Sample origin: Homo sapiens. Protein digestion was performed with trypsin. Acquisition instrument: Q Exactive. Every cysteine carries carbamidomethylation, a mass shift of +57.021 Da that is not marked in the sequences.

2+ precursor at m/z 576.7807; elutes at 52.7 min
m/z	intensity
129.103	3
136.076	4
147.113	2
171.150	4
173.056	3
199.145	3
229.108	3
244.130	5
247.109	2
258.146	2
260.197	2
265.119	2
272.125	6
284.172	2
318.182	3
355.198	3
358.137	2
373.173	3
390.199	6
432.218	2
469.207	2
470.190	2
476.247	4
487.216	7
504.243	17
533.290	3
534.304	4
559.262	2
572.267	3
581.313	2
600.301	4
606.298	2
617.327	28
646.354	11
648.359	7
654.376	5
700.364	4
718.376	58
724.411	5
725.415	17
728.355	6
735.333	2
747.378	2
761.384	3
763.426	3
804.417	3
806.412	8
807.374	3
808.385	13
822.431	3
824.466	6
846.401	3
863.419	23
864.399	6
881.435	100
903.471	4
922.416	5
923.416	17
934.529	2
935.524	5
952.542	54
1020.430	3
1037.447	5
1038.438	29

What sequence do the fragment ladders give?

Neutral mass 1151.547 Da (precursor m/z 576.7807, 2+).

The y ladder begins at 19.018 (water plus a proton) and is read from the C-terminus:
y1 147.113: +128.095 = K
y3 390.199: +243.086 = a gap that fits D + Q, or E + N, or G + W (order open)
y4 504.243: +114.044 = N
y5 617.327: +113.084 = L/I
y6 718.376: +101.049 = T
y7 881.435: +163.059 = Y
Delta (MH+ - last y): 271.12 = a gap that fits D + R (order open)

For the b series, read from the N-terminus and start from a proton (1.007):
b2 173.056: +172.049 = a gap that fits D + G (order open)
b3 272.125: +99.069 = V

Combined: [172.049 Da]VYTLN[243.086 Da]K. These steps give only the mass of each gap. Leu and Ile weigh the same, so both are written L.

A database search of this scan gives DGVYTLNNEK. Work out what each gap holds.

DG weighs 172.048, for the gap of 172.049.
NE weighs 243.086, for the gap of 243.086.
The peptide's calculated mass is 1151.546 Da.

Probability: 99%
Peak identities: 129.103 (y1-H2O) | 136.076 (Y immonium) | 147.113 (y1) | 173.056 (b2) | 244.130 (a3) | 247.109 (YT-H2O internal) | 258.146 (y2-H2O) | 265.119 (YT internal) | 272.125 (b3) | 358.137 (NNE internal) | 373.173 (y3-NH3) | 390.199 (y3) | 432.218 (y7-H2O 2+) | 487.216 (y4-NH3) | 504.243 (y4) | 600.301 (y5-NH3) | 617.327 (y5) | 700.364 (y6-H2O) | 718.376 (y6) | 863.419 (y7-H2O) | 881.435 (y7)